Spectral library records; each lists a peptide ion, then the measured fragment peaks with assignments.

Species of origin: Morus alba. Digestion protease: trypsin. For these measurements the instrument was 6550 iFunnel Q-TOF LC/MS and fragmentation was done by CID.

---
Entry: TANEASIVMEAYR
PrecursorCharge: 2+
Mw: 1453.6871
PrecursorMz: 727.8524
Mz: [74.058, 86.094, 87.053, 112.110, 141.062, 145.094, 155.077, 169.092, 173.090, 173.123, 180.041, 201.119, 227.174, 254.145, 315.129, 317.132, 357.241, 371.173, 392.190, 399.152, 399.233, 401.232, 409.209, 416.177, 441.300, 452.164, 469.197, 470.175, 487.209, 538.261, 539.198, 556.235, 557.211, 570.289, 598.298, 614.333, 615.772, 632.814, 639.812, 653.295, 668.319, 668.809, 669.297, 679.295, 707.336, 719.344, 750.286, 768.367, 784.425, 786.408, 828.384, 881.452, 941.390, 941.931, 962.482, 968.494, 969.486, 1003.512, 1039.519, 1040.544, 1168.564, 1211.656, 1226.656, 1256.543]
abundance: [49, 64, 89, 50, 19, 50, 36, 17, 62, 19, 26, 49, 19, 29, 70, 52, 23, 23, 30, 19, 21, 21, 17, 39, 18, 17, 37, 36, 38, 47, 36, 31, 22, 28, 22, 22, 19, 21, 22, 30, 19, 24, 83, 18, 41, 29, 19, 100, 30, 26, 33, 77, 18, 31, 23, 60, 32, 24, 61, 28, 36, 21, 24, 19]
label: [null, "imm. L/I", null, null, null, null, null, null, "b2", null, null, null, null, null, "ANE internal", null, null, null, "y3-17", "b4-17", null, null, null, "b4", null, null, "b5-18", null, "b5", "y4", null, "b6-18", "b6-17", null, null, null, null, null, null, null, "y12-18(2+)", "y12-17(2+)", "y5", null, null, "precursor-17(2+)", null, "y6", null, "b8", null, "y7", null, null, null, "y8", null, null, "y9", null, "y10", null, null, null]
ID confidence: 99%

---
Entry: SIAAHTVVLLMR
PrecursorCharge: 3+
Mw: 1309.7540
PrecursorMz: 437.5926
Mz: [60.043, 72.079, 74.059, 86.095, 87.055, 110.070, 143.115, 155.115, 157.112, 173.128, 185.170, 197.129, 199.135, 201.121, 209.099, 218.148, 227.175, 239.109, 240.630, 246.102, 246.126, 280.141, 320.131, 397.929, 400.868, 404.586, 404.614, 405.259, 415.805, 419.243, 424.433, 428.225, 430.856, 431.591, 462.244, 475.781, 484.787, 485.277, 503.801, 520.812, 522.011, 532.328, 537.338, 538.308, 546.823, 547.786, 555.825, 556.770, 556.839, 557.267, 557.354, 557.758, 599.815, 605.397, 605.881, 613.377, 614.364, 631.391, 673.414, 680.370, 730.467, 731.450, 780.434, 831.512]
abundance: [10, 54, 5, 43, 5, 16, 5, 4, 7, 100, 5, 5, 5, 45, 4, 4, 13, 5, 7, 7, 4, 6, 5, 4, 9, 6, 8, 4, 4, 17, 10, 4, 7, 10, 5, 5, 14, 8, 4, 5, 4, 18, 8, 4, 17, 5, 80, 5, 6, 5, 9, 4, 5, 13, 13, 9, 4, 5, 4, 10, 4, 7, 4, 9]
label: ["a1", "imm. V", "imm. T", "imm. L/I", null, "imm. H", null, null, null, "a2", null, null, null, "b2", null, null, "LL internal", null, "b5(2+)", null, null, "AAH internal", null, null, null, null, null, null, null, "y3", null, null, null, "precursor-18(3+)", "b5-18", "y8-18(2+)", "y8(2+)", null, null, null, null, "y4", null, null, "y10-18(2+)", null, "y10(2+)", null, null, null, null, null, null, null, null, null, "y5-17", "y5", null, "b7", "y6", null, null, "y7"]
ID confidence: 99%

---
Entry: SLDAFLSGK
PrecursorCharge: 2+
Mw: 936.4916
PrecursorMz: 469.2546
Mz: [60.042, 70.028, 72.079, 86.095, 87.057, 87.097, 95.087, 102.053, 120.081, 139.094, 141.064, 159.077, 171.109, 173.127, 174.134, 191.115, 201.123, 211.146, 213.155, 217.134, 244.162, 277.153, 280.157, 291.167, 315.126, 316.150, 331.200, 356.810, 373.814, 378.725, 387.188, 404.257, 425.733, 429.204, 447.229, 449.196, 456.587, 460.185, 460.246, 460.761, 471.717, 478.192, 482.272, 488.242, 489.237, 497.317, 534.261, 543.725, 548.858, 551.326, 563.292, 569.807, 578.327, 602.317, 607.282, 622.353, 645.817, 646.830, 647.749, 662.343, 721.353, 737.385, 772.383, 987.507]
abundance: [7, 3, 9, 16, 4, 4, 3, 4, 6, 3, 2, 3, 3, 100, 6, 2, 44, 2, 3, 3, 5, 4, 3, 11, 3, 12, 2, 2, 5, 5, 3, 2, 3, 3, 2, 2, 4, 3, 4, 3, 2, 4, 2, 2, 2, 7, 2, 2, 5, 12, 2, 3, 2, 6, 6, 8, 2, 2, 2, 5, 2, 68, 2, 2]
label: [null, null, null, "imm. L/I", null, "imm. L/I isotope", null, null, "imm. F", null, null, null, null, "a2", null, null, "b2", null, null, null, null, null, null, "y3", null, "b3", null, null, null, null, "b4", "y4", "y8(2+)", null, null, null, null, null, "precursor-18(2+)", null, null, null, null, null, null, null, "b5", null, null, "y5", null, null, null, null, null, "y6", null, null, null, null, null, "y7", null, null]
ID confidence: 99%